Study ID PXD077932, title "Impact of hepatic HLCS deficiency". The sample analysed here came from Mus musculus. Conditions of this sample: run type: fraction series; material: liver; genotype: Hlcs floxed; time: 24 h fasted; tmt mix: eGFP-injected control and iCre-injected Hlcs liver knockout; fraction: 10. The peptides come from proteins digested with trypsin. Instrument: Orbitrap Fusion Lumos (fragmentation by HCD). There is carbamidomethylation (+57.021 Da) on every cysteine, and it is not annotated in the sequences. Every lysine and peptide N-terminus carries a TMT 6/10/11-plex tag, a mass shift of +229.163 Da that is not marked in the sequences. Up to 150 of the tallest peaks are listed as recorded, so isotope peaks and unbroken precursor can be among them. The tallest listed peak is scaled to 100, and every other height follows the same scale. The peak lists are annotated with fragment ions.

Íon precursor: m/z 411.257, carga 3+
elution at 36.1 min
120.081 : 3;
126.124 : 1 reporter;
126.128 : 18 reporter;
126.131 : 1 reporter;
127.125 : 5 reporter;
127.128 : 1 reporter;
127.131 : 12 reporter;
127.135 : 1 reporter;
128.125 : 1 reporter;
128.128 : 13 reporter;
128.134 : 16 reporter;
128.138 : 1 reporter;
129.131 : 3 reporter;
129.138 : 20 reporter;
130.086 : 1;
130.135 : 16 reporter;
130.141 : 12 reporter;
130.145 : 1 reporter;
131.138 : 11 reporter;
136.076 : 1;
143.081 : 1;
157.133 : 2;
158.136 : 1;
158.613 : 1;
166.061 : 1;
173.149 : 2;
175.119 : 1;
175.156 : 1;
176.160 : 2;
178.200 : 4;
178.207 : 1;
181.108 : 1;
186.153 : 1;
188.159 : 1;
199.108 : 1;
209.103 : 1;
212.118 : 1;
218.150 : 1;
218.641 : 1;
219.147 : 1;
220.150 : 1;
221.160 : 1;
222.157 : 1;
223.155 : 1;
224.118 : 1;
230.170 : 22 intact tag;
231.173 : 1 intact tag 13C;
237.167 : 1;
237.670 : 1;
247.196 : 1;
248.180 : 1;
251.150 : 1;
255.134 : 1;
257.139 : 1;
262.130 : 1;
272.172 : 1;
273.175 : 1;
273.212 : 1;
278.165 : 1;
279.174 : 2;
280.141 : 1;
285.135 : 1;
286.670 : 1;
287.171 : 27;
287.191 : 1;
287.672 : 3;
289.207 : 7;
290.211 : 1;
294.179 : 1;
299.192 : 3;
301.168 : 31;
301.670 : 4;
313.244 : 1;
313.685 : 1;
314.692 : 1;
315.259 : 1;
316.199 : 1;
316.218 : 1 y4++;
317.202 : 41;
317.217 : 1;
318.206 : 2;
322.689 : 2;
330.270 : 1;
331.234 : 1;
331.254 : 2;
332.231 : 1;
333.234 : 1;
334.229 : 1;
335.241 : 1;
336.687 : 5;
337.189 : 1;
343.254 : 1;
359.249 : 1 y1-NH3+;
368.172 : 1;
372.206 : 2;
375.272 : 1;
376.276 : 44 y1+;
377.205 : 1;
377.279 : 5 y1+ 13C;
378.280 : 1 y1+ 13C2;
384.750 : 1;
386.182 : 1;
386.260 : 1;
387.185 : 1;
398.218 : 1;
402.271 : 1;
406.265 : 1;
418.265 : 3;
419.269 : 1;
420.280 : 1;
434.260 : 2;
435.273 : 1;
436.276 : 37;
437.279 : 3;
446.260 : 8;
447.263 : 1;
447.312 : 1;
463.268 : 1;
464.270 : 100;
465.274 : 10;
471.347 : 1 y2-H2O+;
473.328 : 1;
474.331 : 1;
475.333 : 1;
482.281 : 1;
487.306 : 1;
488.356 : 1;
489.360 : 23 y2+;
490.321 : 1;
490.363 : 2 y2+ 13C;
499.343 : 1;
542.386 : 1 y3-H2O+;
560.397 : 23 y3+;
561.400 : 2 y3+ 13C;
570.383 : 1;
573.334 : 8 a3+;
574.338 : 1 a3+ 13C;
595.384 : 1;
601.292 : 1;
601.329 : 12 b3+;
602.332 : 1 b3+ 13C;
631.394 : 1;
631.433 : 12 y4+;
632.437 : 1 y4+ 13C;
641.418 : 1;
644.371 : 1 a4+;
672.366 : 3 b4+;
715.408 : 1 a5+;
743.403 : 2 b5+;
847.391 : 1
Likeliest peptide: NWAAAIK (0.55); alternatively NWAAIAK (0.15)
Two adjacent residues could be the other way round.
Neutral mass: 1230.749 Da